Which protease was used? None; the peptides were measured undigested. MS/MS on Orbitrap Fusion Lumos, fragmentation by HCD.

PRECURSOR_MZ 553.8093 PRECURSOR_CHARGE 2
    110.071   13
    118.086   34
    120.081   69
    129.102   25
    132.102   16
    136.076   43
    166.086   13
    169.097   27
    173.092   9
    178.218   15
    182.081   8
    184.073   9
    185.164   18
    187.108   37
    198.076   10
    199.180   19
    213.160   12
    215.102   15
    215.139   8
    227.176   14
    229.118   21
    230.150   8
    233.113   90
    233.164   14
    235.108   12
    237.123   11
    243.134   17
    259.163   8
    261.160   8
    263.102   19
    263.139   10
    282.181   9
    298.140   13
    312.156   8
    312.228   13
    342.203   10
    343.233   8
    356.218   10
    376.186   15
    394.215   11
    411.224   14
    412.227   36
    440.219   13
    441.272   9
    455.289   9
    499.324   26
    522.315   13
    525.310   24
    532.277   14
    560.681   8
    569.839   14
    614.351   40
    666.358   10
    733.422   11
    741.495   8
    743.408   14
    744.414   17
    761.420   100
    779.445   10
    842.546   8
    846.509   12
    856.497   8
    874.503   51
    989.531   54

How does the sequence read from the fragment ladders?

Since the precursor at m/z 553.8093 has charge 2+, its neutral mass is 1105.604 Da.

Starting from a proton (1.007), the b series reads from the N-terminus:
b2 230.150: +229.143 = a gap that may be K + T (this step gives no order)
b3 343.233: +113.083 = L/I
b? 499.324: +156.091 = a gap that may be R, or G + V (this step gives no order)
b? 614.351: +115.027 = D
b? 761.420: +147.069 = F
b? 874.503: +113.083 = L/I
b? 989.531: +115.028 = D
Gap from the last b ion to MH+ - H2O: 99.07 = V

That gives [229.143 Da]L[156.091 Da]DFLDV; these steps do not settle the rest. L stands for leucine or isoleucine, which have the same mass.

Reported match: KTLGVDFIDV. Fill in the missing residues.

- KT: calculated 229.143, observed 229.143
- GV: calculated 156.090, observed 156.091
Its calculated mass is 1105.602 Da, and the precursor gives 1105.604.

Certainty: almost certain, 99%
Peak identities:
mz,ion
118.086,y1
120.081,imm F
215.102,y2-H2O
215.139,int. TL
229.118,int. ID
230.150,b2
233.113,y2
233.164,int. FI-CO
235.108,int. DF-CO
261.160,int. FI
263.102,int. DF
343.233,b3
376.186,int. DFI
499.324,b5
614.351,b6
733.422,a7
743.408,b7-H2O
761.420,b7
846.509,a8
856.497,b8-H2O
874.503,b8
989.531,b9